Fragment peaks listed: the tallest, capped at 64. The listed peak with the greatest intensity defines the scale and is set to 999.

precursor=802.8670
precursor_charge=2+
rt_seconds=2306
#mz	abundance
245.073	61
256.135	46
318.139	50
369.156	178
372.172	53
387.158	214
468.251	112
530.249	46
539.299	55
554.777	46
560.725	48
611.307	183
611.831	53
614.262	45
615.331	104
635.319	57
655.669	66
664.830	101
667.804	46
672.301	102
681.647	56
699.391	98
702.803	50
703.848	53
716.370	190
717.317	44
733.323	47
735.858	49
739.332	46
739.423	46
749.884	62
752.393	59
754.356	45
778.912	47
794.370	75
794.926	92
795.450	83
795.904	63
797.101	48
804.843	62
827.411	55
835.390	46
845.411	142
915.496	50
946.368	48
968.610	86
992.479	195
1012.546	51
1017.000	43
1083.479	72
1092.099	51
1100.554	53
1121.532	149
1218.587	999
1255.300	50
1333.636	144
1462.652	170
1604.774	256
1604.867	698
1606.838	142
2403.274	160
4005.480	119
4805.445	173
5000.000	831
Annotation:
m/z 387.16: b4
m/z 468.25: y3
m/z 615.33: y4
m/z 716.37: y5
m/z 794.37: precursor-NH3^2
m/z 827.41: y6-H2O
m/z 845.41: y6
m/z 992.48: y7
m/z 1121.53: y8
m/z 1218.59: y9
m/z 1333.64: y10
m/z 1462.65: y11
Possible sequences:
  AAEDPEFETFYTK[Carbamidomethyl] (35%)

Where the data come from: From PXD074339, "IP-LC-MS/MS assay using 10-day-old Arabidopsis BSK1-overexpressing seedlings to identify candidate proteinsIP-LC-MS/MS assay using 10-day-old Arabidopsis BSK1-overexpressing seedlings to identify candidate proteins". Sample source (organism): Arabidopsis thaliana. The sample: material: seedlings; time: 10 days; extract: anti-GFP immunoprecipitation. Proteolysis was carried out with trypsin. Acquisition: CID on timsTOF Pro.